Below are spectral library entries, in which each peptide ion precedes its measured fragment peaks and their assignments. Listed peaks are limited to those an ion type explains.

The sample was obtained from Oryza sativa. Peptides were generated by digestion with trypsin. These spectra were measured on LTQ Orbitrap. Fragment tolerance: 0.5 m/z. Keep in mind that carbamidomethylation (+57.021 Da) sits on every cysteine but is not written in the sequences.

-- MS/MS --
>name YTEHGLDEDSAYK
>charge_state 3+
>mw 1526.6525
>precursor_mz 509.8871
"质荷比","相对强度","归属"
"828.28","62","y7 isotope"
"827.29","377","y7"
"816.23","122","b7"
"713.49","42","y6 isotope"
"712.32","373","y6"
"701.39","135","b6"
"682.78","999","y12++"
"673.77","241","y12-H2O++"
"632.24","405","y11++"
"609.74","38","b11++"
"584.34","67","y5 isotope"
"583.25","413","y5"
"574.27","38","b10++"
"567.91","151","y10++"
"530.77","243","b9++"
"473.42","188","b8++"
"468.27","390","y4"
"408.65","261","b7++"
"342.24","271","b6-H2O++"
"265.15","145","b2"
"237.10","174","a2"
Estimated confidence: 0.99

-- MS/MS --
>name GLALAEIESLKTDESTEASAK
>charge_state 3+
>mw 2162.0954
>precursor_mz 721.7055
"质荷比","相对强度","归属"
"1039.48","76","y10 isotope"
"1038.43","188","y10"
"997.30","814","y19++"
"988.23","119","y19-H2O++"
"973.70","125","b19++"
"961.70","438","y18++"
"938.54","20","y9 isotope"
"937.47","81","y9"
"929.97","67","b18++"
"905.17","999","y17++"
"896.19","161","y17-H2O++"
"894.57","60","b17++"
"869.67","538","y16++"
"860.63","144","y16-H2O++"
"822.40","93","y8"
"804.95","201","y15++"
"798.24","26","b8 isotope"
"797.26","116","b8"
"748.62","176","y14++"
"735.96","78","b14++"
"694.47","30","y7 isotope"
"693.55","128","y7"
"684.05","228","y13++"
"671.53","95","b13++"
"668.32","91","b7"
"613.88","57","b12++"
"606.41","84","y6"
"584.06","230","y11++"
"563.50","73","b11++"
"556.36","16","b6 isotope"
"555.32","55","b6"
"519.92","26","y10++"
"505.33","28","y5"
"427.27","18","b5 isotope"
"426.24","63","b5"
"376.19","22","y4"
"242.12","32","b3"
Estimated confidence: 0.99

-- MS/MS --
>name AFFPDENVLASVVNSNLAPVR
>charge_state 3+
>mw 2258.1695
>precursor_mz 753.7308
"质荷比","相对强度","归属"
"1104.51","77","b10"
"1068.65","35","y10"
"1043.01","135","b20++"
"1034.32","47","b9 isotope"
"1033.37","69","b9"
"1021.52","110","y19++"
"1012.39","152","y19-H2O++ or y19-NH3++"
"969.47","78","y9"
"947.85","332","y18++"
"945.05","999","b18++"
"938.45","113","y18-H2O++"
"935.91","98","b18-H2O++"
"920.35","38","b8"
"909.66","752","b17++"
"870.61","38","y8"
"776.94","24","y15++"
"710.91","177","y14-H2O++"
"695.36","81","b13++"
"669.53","65","y6"
"636.64","97","b12-H2O++"
"555.52","21","y5"
"442.46","247","y4"
"372.38","77","y3 isotope"
"371.30","459","y3"
Estimated confidence: 0.99

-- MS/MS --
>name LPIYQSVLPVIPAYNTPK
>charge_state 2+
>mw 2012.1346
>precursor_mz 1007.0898
"质荷比","相对强度","归属"
"1398.59","110","y13"
"1224.62","46","b11 isotope"
"1223.60","114","b11"
"1212.72","390","y11"
"1100.62","518","y10 isotope"
"1099.60","999","y10"
"915.50","170","b8 isotope"
"914.30","314","b8"
"904.39","31","y8 isotope"
"903.24","93","y8"
"896.26","140","b8-H2O"
"802.25","111","b7 isotope"
"801.27","248","b7"
"791.43","84","y7 isotope"
"790.38","273","y7"
"785.27","25","b7-NH3 isotope"
"784.27","75","b7-NH3"
"783.26","72","b7-H2O"
"615.27","75","b5"
"502.26","129","y9++"
"487.15","21","b4"
Estimated confidence: 0.99